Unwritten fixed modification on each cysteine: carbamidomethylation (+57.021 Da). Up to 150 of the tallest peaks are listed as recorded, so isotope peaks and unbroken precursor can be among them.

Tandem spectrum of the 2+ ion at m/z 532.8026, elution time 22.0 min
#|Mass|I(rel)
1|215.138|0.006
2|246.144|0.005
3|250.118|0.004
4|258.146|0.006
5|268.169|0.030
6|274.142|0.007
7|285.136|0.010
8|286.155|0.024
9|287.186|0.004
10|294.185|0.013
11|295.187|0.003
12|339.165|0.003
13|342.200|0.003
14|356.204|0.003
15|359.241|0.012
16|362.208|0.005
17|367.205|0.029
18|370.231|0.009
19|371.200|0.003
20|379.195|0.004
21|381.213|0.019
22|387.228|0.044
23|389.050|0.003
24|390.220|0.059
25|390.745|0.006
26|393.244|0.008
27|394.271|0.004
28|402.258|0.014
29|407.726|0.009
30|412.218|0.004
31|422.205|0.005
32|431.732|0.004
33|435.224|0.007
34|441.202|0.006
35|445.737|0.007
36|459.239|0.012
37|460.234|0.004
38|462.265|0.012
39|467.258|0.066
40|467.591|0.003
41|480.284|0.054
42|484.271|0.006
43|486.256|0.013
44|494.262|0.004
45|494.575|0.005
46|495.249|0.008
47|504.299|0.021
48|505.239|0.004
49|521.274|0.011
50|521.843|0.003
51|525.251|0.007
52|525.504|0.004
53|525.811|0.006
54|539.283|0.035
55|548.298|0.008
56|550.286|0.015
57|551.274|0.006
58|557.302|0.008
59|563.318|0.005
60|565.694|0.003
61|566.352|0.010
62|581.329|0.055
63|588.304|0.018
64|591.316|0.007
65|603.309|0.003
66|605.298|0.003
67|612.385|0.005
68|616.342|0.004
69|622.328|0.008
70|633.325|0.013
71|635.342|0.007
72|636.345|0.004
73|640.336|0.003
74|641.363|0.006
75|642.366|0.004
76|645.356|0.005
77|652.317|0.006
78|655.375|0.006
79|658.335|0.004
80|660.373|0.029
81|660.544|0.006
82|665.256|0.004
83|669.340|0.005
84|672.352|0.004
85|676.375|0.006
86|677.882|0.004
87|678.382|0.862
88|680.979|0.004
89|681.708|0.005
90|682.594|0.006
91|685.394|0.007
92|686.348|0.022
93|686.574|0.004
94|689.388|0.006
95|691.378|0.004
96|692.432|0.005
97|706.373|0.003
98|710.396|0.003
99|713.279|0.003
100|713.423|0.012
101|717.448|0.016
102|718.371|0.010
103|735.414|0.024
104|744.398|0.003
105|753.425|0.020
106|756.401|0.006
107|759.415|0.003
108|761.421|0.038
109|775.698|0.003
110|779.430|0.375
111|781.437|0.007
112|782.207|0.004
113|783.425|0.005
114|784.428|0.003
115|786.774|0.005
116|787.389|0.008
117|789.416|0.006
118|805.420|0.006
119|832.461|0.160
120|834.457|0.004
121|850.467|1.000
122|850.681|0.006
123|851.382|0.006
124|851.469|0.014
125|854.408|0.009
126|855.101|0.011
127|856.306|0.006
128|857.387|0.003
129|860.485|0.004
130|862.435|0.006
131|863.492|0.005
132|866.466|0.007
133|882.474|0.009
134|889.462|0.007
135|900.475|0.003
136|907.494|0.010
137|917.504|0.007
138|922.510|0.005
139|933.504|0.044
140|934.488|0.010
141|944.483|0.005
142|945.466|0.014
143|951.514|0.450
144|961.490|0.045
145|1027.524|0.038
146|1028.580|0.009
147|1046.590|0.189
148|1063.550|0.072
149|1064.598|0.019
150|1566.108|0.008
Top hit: LTATPTSVFK
Reliability: 0.99
Elemental formula: C49H81N11O15 | Theoretical neutral mass: 1063.5914 Da | Explained intensity: 73% | Cleavages seen: 8 of 9 | Taxon: Phytophthora nicotianae | Residues whose order the peaks leave open: F9-K10
Fragment annotation:
294.19	y2
480.28	y4
581.33	y5
678.38	y6
779.43	y7
390.22	y7^2
850.47	y8
951.51	y9
215.14	b2
387.23	b4
672.35	b7
563.32	y5-18
660.37	y6-18
761.42	y7-18
381.21	y7-18^2
832.46	y8-18
933.50	y9-18
934.49	y9-17
467.26	y9-18^2
268.17	b3-18
900.48	b9-18
1064.60	parent
274.14	int. TAT
435.22	int. TSVF
295.19	y2 iso1
851.47	y8 iso1

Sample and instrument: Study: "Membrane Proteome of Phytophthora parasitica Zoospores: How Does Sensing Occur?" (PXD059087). The sample comes from Phytophthora nicotianae. Experimental condition: material: zoospore cell body membrane fraction; time: zoospore stage; medium: V8 liquid medium, then 2% water agar for 7 days, zoospores released in water; extract: membrane-enriched (Mem-PER), SDS-PAGE gel band in-gel tryptic digest. Proteolytic enzyme: trypsin. Which instrument? timsTOF Pro.